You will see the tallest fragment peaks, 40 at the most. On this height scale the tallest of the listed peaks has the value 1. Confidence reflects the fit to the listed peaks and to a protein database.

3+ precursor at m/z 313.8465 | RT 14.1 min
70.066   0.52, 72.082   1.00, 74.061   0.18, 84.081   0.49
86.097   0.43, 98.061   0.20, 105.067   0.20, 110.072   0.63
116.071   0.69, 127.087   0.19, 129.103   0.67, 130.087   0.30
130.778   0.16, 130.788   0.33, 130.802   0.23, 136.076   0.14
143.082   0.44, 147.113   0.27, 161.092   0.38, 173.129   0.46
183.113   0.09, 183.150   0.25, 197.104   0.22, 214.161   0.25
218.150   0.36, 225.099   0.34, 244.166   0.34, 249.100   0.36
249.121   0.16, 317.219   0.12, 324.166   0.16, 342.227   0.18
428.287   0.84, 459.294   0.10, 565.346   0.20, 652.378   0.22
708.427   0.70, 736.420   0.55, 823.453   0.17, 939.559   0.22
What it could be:
  STVSHPIAK (firm)
Modifications: none
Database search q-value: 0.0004
Organism: Homo sapiens
Marked peaks:
Imm-V 72.082
y4 428.287
y1-H2O 129.103
Imm-H 110.072
Imm-P 70.066
Imm-K-NH3 84.081
Imm-L/I 86.097
a2 161.092
y2 218.150
y1-NH3 130.087
y1 147.113
y6 652.378
y5 565.346
y1²⁺ 74.061
internal VSH 324.166

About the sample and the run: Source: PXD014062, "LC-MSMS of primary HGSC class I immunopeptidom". The sample material stems from Homo sapiens. Sample details: material: ovarian tumor tissue; clinical group: high-grade serous ovarian carcinoma; extract: MHC class I immunoprecipitated peptides (W6/32). The peptides were not produced by a protease digestion step. Spectra from Q Exactive HF.